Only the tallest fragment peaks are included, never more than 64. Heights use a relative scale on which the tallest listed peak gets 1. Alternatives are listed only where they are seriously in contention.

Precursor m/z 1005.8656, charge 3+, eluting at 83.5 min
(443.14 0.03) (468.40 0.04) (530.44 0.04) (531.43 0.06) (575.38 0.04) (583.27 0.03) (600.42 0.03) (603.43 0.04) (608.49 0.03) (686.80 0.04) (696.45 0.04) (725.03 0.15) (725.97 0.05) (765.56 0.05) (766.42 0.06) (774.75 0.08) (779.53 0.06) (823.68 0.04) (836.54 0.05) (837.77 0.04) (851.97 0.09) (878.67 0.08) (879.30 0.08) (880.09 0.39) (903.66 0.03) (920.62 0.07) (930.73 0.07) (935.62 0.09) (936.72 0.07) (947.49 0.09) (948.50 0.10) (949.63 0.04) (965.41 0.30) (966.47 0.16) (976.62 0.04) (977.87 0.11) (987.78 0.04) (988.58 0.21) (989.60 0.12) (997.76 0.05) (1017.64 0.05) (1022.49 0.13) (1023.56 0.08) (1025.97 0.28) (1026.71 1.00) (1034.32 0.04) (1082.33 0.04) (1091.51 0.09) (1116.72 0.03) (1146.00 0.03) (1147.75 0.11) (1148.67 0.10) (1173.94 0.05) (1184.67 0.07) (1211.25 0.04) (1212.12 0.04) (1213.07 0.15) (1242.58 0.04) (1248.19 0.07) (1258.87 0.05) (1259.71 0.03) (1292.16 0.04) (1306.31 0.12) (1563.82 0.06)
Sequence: SLFSSAENEPPVPLVGNWRPPQPVK(+57.02)GR [35%]
Annotation:
468.40 y(8)++
696.45 y(11)++
725.03 y(12)++
836.54 b(8)
879.30 y(15)++
935.62 y(8)
947.49 b(9)-H2O
965.41 b(9)
966.47 b(9) isotope
977.87 y(17)++
1025.97 y(18)++
1091.51 y(9)
1147.75 y(20)++
1212.12 y(21)++

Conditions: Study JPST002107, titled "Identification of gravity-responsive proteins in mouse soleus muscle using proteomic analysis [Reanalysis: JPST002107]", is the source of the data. The sample comes from Mus musculus. Proteomic study of mouse soleus muscle under altered gravity (spaceflight, hypergravity and hindlimb unloading) to find gravity-responsive proteins linked to muscle and bone loss. Muscles from male C57BL/6J mice were analysed against matched controls, and soluble and insoluble protein fractions appear to have been measured separately. Experimental condition: strain: C57BL/6J; material: soleus muscle; treatment: spaceflight. The proteins were cleaved with trypsin. MS used: LTQ Orbitrap Elite. Fragments were measured at unit resolution, so match them within 0.5 m/z.